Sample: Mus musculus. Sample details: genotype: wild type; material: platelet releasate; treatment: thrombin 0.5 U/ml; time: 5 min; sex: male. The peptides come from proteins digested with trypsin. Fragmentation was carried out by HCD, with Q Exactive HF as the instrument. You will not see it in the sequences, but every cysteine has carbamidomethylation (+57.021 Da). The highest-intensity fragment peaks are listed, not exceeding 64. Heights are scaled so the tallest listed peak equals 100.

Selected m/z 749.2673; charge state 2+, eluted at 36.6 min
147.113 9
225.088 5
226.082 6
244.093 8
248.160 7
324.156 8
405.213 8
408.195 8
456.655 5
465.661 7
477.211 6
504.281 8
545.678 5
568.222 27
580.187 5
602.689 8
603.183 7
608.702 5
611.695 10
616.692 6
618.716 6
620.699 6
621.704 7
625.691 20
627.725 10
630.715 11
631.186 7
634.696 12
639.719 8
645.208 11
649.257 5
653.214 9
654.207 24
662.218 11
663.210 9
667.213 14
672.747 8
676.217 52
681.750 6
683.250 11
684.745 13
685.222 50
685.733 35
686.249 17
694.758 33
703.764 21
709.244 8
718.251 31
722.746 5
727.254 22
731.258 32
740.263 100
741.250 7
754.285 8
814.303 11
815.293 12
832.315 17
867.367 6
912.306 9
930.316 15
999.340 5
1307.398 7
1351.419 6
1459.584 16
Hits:
* ENYGELADCCTK + a calcium ion in place of two protons (+37.947 Da) (site open) - 0.90
Protein: Albumin (Alb, P07724) | Taxon: Mus musculus
Fragment assignments: 147.113 y1; 226.082 b2-H2O; 244.093 b2; 248.160 y2; 408.195 y3; 568.222 y4; 618.716 y10-H2O++; 627.725 y10++; 683.250 y5; 684.745 y11++; 740.263 parent-H2O++; 754.285 y6; 815.293 b7; 867.367 y7; 912.306 b8-H2O; 930.316 b8; 1351.419 b11